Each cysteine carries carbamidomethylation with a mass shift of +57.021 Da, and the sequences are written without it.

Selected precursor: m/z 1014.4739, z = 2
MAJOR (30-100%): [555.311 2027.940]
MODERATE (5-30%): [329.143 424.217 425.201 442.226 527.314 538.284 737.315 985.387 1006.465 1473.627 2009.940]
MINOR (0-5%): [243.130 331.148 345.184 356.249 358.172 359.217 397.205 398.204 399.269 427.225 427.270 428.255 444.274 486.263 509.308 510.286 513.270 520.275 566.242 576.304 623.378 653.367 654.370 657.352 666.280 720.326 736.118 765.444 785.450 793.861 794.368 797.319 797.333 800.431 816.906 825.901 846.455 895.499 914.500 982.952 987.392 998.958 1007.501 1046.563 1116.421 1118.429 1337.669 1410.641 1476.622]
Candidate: QAELLPIFMGMMTDM(ox)QR
Est. probability: 0.95
Not ruled out: none in contention
Mods: oxidation on M15
Elemental formula: C86H142N22O26S4
Error: -0.8 ppm
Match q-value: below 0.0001
Protein: Mucin-associated surface protein (MASP) (Amuc_0866, B2UQG4)
Species: Akkermansia muciniphila
Observed mass: 2026.933 Da
Annotation: 666.280 -> y(5); 797.333 -> y(6); 985.387 -> y(8); 1116.421 -> y(9); 1473.627 -> y(12); 737.315 -> y(12) 2+; 793.861 -> y(13) 2+; 329.143 -> b(3); 442.226 -> b(4); 555.311 -> b(5); 765.444 -> b(7); 424.217 -> b(4)-H2O; 425.201 -> b(4)-NH3; 538.284 -> b(5)-NH3; 527.314 -> a(5); 2027.940 -> p

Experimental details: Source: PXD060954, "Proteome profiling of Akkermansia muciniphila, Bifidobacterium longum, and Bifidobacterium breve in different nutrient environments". The sample analysed here came from Akkermansia muciniphila ATCC BAA-835. Proteins were proteolysed with trypsin. Instrument used: timsTOF Pro.